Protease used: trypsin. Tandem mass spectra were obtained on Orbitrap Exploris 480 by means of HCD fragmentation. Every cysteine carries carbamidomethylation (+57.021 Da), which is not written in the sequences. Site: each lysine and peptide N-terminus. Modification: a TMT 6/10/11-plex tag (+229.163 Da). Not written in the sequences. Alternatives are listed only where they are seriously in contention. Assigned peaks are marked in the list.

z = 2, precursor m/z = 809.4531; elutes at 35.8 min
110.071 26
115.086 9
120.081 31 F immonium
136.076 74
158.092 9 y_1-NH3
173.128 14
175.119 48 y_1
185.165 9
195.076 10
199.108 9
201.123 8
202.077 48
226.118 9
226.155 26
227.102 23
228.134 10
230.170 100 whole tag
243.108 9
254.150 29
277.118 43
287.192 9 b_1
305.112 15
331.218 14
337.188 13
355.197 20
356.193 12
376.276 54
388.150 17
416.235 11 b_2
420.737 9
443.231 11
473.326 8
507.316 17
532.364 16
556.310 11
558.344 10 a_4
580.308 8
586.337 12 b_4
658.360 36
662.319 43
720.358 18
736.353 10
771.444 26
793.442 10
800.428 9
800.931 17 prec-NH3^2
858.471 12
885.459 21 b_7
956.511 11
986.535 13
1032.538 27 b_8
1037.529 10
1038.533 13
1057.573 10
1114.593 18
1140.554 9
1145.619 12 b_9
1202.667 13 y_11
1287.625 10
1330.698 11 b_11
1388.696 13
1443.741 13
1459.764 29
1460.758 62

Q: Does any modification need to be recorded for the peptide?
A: None to report.

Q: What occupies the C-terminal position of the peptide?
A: It is arginine (R).

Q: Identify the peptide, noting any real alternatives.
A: GEGLGNQFLANIR
P(correct): 90%

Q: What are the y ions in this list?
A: y1 and y11.

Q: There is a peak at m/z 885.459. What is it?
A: Peak at m/z 885.459, assigned b_7: the first 7 residues (GEGLGNQ), charge 1+.